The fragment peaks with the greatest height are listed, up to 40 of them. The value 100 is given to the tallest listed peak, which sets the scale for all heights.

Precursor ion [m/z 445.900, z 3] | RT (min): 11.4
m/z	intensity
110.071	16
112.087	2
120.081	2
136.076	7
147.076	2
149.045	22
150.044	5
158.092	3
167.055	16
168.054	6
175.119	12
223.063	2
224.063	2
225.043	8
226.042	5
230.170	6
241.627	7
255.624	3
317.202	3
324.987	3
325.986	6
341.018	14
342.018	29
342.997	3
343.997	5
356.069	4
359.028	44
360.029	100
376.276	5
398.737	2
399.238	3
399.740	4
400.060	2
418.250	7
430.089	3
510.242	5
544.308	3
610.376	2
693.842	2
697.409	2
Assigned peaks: 376.276 [y1], 610.376 [y3], 697.409 [y4], 510.242 [b4], 255.624 [b4++], 110.071 [H immonium], 112.087 [R-NH3 immonium], 136.076 [Y immonium], 230.170 [tag ion]
Sequence: ERSHESYAK[TMT6plex]
Reliability: 65%
Runners-up: another sequence or form [35%]

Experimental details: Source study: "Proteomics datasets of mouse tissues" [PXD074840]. Species of origin: Mus musculus. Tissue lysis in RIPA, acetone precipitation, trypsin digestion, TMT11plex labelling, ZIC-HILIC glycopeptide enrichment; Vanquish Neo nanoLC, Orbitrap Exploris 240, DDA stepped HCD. Conditions of this sample: strain: C57BL/6N; sex: male and female mixed in TMT set. The protein sample was treated with trypsin for digestion. Instrument = Orbitrap Exploris 240; fragmentation = HCD.